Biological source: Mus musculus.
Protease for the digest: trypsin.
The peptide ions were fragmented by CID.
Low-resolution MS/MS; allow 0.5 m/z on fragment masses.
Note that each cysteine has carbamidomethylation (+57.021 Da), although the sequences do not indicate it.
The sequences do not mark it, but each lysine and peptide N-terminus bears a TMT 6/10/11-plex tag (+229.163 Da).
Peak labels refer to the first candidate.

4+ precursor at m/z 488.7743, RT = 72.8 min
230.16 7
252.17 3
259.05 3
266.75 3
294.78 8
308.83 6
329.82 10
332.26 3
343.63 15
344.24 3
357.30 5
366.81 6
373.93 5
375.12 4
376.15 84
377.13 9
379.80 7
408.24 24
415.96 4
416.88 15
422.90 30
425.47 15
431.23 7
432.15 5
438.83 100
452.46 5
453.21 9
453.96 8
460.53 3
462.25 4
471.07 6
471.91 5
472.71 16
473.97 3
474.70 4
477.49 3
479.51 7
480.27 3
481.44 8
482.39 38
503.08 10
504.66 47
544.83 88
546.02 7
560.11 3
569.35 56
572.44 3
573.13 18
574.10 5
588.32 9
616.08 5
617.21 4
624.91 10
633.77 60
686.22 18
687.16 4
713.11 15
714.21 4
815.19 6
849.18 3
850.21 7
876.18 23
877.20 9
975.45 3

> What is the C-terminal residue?
Residue: lysine (K).

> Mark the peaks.
b4 2+ = 343.63 | y1 = 376.15 | y1 M+1 = 377.13 | b5 2+ = 408.24 | y8 3+ = 422.90 | b6 2+ = 472.71 | y6 2+ = 504.66 | y7 2+ = 569.35 | b3 = 573.13 | b3 M+1 = 574.10 | y8-H2O 2+ = 624.91 | y8 2+ = 633.77 | b4 = 686.22 | b4 M+1 = 687.16 | b5 = 815.19

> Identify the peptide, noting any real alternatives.
LDDIEEFESIRK
Probability: 99%
Alternatives: n/a

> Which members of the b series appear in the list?
b3, b4, b5 and b6.

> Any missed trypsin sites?
1 skipped, after R11.